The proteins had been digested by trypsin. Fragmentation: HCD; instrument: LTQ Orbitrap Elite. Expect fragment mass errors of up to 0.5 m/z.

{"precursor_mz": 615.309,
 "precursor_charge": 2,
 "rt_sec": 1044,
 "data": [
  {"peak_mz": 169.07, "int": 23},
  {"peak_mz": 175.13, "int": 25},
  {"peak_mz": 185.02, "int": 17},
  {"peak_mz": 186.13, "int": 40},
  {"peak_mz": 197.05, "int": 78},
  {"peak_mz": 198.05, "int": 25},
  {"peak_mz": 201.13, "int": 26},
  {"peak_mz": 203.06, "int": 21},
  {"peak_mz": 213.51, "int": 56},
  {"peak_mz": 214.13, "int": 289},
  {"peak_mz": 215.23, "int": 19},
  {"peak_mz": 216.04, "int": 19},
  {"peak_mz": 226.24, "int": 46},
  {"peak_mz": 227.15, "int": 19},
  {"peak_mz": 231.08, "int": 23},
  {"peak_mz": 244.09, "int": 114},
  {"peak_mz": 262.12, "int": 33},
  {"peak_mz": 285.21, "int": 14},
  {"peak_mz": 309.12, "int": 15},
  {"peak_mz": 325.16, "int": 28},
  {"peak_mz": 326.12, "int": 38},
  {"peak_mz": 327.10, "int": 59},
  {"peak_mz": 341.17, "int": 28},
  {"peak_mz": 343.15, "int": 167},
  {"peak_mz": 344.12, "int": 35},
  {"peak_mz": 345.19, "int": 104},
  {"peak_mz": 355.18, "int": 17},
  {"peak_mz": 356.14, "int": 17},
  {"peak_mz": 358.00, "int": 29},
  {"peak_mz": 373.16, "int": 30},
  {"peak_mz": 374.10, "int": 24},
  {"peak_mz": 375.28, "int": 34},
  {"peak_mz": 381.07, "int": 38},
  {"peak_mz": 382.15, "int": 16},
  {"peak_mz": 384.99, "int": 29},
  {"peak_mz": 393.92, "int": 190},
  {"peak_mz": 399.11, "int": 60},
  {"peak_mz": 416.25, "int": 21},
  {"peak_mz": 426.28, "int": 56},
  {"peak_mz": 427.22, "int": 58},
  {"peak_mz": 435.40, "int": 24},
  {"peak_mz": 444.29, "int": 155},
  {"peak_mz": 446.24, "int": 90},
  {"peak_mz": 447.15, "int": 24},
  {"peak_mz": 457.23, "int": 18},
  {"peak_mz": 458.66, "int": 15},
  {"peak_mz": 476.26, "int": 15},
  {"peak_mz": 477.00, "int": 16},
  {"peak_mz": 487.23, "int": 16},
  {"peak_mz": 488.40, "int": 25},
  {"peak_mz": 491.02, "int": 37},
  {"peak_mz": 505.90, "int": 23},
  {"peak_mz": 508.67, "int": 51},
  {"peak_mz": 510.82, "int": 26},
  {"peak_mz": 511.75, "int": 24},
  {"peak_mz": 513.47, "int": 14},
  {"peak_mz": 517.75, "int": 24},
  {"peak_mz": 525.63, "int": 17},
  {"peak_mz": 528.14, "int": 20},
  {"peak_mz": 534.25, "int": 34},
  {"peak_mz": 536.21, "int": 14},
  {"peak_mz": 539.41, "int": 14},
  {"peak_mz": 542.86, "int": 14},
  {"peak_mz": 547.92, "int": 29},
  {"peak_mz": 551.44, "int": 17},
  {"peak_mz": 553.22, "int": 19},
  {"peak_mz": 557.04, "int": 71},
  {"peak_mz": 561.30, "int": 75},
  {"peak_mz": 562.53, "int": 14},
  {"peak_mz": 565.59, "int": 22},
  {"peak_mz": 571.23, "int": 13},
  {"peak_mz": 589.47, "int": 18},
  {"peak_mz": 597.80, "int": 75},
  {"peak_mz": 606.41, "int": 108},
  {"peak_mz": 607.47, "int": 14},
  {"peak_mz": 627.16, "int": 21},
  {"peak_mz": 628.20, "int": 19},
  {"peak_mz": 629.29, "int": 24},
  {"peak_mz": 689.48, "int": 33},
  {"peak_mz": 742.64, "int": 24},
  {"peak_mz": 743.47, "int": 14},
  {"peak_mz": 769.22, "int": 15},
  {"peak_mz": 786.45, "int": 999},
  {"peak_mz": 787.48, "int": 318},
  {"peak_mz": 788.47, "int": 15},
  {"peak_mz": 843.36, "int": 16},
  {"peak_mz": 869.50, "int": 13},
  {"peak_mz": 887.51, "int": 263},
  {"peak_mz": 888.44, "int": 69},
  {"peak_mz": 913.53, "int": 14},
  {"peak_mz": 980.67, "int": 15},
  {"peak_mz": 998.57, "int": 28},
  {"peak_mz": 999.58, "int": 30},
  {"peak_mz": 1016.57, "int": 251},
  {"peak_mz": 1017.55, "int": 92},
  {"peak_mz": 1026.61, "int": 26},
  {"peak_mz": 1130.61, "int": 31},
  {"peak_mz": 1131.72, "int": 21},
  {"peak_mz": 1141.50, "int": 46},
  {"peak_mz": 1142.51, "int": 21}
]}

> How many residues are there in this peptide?
11 residues.

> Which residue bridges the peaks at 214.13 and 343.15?
The interval measures 129.02 and matches glutamate (E), residue mass 129.04.

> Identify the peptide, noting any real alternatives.
VNETPQDALSR
Certainty: 99%
Lower-ranked matches: none

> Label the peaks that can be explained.
175.13 -> y1, 186.13 -> a2, 197.05 -> b2-NH3, 214.13 -> b2, 244.09 -> y2-H2O, 262.12 -> y2, 325.16 -> b3-H2O, 326.12 -> b3-NH3, 343.15 -> b3, 345.19 -> y6(2+), 375.28 -> y3, 393.92 -> y7(2+), 416.25 -> a4, 426.28 -> b4-H2O, 427.22 -> b4-NH3, 444.29 -> b4 or y8(2+), 446.24 -> y4, 447.15 -> y4+i, 561.30 -> y5, 606.41 -> precursor-H2O(2+), 689.48 -> y6, 786.45 -> y7, 787.48 -> y7+i, 887.51 -> y8, 888.44 -> y8+i, 998.57 -> y9-H2O, 999.58 -> y9-NH3, 1016.57 -> y9, 1017.55 -> y9+i, 1130.61 -> y10, 1131.72 -> y10+i